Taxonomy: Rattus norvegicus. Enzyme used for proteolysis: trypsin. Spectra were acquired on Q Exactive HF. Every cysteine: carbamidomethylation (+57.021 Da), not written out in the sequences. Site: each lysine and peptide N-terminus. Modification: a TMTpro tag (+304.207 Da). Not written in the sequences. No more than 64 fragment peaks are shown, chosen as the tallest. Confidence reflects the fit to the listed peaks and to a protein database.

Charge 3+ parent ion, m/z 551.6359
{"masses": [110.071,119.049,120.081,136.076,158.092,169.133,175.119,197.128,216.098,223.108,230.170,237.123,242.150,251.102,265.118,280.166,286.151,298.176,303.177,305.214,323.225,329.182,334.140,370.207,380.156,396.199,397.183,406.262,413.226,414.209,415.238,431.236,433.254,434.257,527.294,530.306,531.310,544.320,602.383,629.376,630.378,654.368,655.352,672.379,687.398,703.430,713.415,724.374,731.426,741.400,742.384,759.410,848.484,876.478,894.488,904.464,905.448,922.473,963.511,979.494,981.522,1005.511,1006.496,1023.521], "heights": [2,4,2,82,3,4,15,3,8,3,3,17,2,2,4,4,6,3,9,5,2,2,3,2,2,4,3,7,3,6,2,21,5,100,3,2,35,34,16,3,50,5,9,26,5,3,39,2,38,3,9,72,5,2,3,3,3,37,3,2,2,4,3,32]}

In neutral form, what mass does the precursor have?
1651.886 Da; that is (m/z − 1.00728) times 3.

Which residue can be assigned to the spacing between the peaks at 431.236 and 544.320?
Gap of 113.084 observed, consistent with residue mass 113.084 for leucine or isoleucine (L/I).

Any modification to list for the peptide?
None.

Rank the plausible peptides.
1) EPVTYSQLQQR (confidence 99%)

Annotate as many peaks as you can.
  434.26 b1
  136.08 imm(Y)
  759.41 y6
  630.38 b3
  713.42 b4-H2O
  731.43 b4
  922.47 y7
  531.31 b2
  544.32 y4
  1023.52 y8
  672.38 y5
  431.24 y3
  237.12 TY-CO internal
  602.38 a3
  175.12 y1
  742.38 y6-NH3
  655.35 y5-NH3
  303.18 y2
  216.10 SQ internal
  406.26 a1
  286.15 y2-NH3
  414.21 y3-NH3
  305.21 tag ion
  169.13 PV-CO internal
  280.17 PVT-H2O internal
  265.12 TY internal
  1005.51 y8-H2O
  894.49 b5
  1006.50 y8-NH3
  905.45 y7-NH3
  158.09 y1-NH3
  223.11 YS-CO internal
  703.43 a4
  963.51 b6-H2O
  527.29 y4-NH3
  298.18 PVT internal
  197.13 PV internal
  741.40 y6-H2O
  413.23 y3-H2O
  904.46 y7-H2O
  329.18 SQL internal
  242.15 QL internal
  251.10 YS internal
  981.52 b6
  370.21 QLQ internal
  876.48 b5-H2O